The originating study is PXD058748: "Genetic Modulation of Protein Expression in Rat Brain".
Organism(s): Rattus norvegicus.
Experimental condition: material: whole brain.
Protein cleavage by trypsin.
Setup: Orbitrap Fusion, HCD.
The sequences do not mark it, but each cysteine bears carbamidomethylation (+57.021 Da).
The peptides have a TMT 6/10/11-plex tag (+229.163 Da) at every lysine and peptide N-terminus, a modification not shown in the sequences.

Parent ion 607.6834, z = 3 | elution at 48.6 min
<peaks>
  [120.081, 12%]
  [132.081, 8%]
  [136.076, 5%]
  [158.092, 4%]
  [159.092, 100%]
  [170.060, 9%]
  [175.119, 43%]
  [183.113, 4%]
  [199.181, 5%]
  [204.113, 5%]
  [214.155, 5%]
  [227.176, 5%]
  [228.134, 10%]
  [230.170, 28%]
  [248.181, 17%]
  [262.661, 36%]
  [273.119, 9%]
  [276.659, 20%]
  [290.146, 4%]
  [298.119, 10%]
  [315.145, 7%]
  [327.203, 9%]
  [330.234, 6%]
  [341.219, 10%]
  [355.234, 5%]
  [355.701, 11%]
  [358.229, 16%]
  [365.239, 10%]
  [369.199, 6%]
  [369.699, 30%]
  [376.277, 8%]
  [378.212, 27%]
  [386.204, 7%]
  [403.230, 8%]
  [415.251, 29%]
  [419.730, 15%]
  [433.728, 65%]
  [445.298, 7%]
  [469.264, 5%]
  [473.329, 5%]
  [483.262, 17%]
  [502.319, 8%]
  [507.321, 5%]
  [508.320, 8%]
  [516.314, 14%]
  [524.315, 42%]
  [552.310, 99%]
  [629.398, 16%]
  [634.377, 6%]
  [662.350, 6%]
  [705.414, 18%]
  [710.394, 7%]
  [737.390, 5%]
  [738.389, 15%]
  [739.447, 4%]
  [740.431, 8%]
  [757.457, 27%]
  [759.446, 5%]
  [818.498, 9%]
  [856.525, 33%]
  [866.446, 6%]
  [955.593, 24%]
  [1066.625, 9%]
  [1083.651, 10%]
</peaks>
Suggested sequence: QGHWQVVQLLLDR
Estimated probability: 99%
Chemical formula: C80[13C]4H134N23[15N]O21; Monoisotopic mass: 1820.0260 Da; Protein match: Protein TANC1 (Tanc1, Q6F6B3); Residues: 1112-1124; Taxon: Rattus norvegicus; Neutral mass: 1820.028 Da; Order taken from the database: none
Ions assigned:
<peaks>
  [120.081, 12%] (?)
  [132.081, 8%] (?)
  [136.076, 5%] (?)
  [158.092, 4%] (y1-NH3)
  [159.092, 100%] (imm. W)
  [170.060, 9%] (?)
  [175.119, 43%] (y1)
  [183.113, 4%] (?)
  [199.181, 5%] (int(LL-CO))
  [204.113, 5%] (?)
  [214.155, 5%] (?)
  [227.176, 5%] (int(LL))
  [228.134, 10%] (int(QV))
  [230.170, 28%] (whole tag)
  [248.181, 17%] (?)
  [262.661, 36%] (?)
  [273.119, 9%] (y2-NH3)
  [276.659, 20%] (b3^2)
  [290.146, 4%] (y2)
  [298.119, 10%] (?)
  [315.145, 7%] (int(WQ))
  [327.203, 9%] (int(QVV))
  [330.234, 6%] (a1)
  [341.219, 10%] (int(VQL))
  [355.234, 5%] (int(QLL))
  [355.701, 11%] (?)
  [358.229, 16%] (b1)
  [365.239, 10%] (?)
  [369.199, 6%] (?)
  [369.699, 30%] (b4^2)
  [376.277, 8%] (?)
  [378.212, 27%] (?)
  [386.204, 7%] (y3-NH3)
  [403.230, 8%] (y3)
  [415.251, 29%] (b2)
  [419.730, 15%] (?)
  [433.728, 65%] (b5^2)
  [445.298, 7%] (?)
  [469.264, 5%] (?)
  [473.329, 5%] (?)
  [483.262, 17%] (b6^2)
  [502.319, 8%] (?)
  [507.321, 5%] (?)
  [508.320, 8%] (?)
  [516.314, 14%] (y4)
  [524.315, 42%] (a3)
  [552.310, 99%] (b3)
  [629.398, 16%] (y5)
  [634.377, 6%] (?)
  [662.350, 6%] (?)
  [705.414, 18%] (?)
  [710.394, 7%] (a4)
  [737.390, 5%] (?)
  [738.389, 15%] (b4)
  [739.447, 4%] (y6-H2O)
  [740.431, 8%] (y6-NH3)
  [757.457, 27%] (y6)
  [759.446, 5%] (?)
  [818.498, 9%] (?)
  [856.525, 33%] (y7)
  [866.446, 6%] (b5)
  [955.593, 24%] (y8)
  [1066.625, 9%] (y9-NH3)
  [1083.651, 10%] (y9)
</peaks>